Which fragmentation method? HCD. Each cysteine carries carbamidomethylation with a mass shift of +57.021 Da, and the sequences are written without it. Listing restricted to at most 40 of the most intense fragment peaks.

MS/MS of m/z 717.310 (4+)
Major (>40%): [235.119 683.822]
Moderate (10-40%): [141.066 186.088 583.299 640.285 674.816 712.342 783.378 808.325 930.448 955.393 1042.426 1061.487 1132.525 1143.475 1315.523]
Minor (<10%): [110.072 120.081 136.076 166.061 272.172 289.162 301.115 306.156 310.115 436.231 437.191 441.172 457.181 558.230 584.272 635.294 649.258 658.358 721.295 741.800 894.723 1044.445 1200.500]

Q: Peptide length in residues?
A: 27 residues in total.

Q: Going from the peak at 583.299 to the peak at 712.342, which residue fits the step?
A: The step is 129.043; glutamate (E) has residue mass 129.043 and matches it.

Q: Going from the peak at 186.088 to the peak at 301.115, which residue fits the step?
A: It works out to 115.027, which fits asparagine (N) with deamidation (residue mass 115.027).

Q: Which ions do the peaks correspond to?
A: 683.82 = y12^2, 235.12 = internal PH, 1132.53 = y10, 930.45 = y8, 1061.49 = y9, 783.38 = y7, 1042.43 = b20^2, 583.30 = y5, 712.34 = y6, 186.09 = b3, 674.82 = y12-18^2, 436.23 = y4, 306.16 = internal PHA, 635.29 = y11^2, 310.12 = internal HGD, 120.08 = immonium F, 741.80 = b15-18^2, 289.16 = y3, 110.07 = immonium H, 301.12 = b4, 457.18 = internal FHGD, 136.08 = immonium Y, 441.17 = b6-18

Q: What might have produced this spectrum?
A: GGAN(+0.98)GTSFSYTFHGDPHAMFAEFFGGR
Match probability: 99%

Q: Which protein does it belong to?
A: DnaJ homolog subfamily B member 1 (DNAJB1, P25685), residues 83 to 109.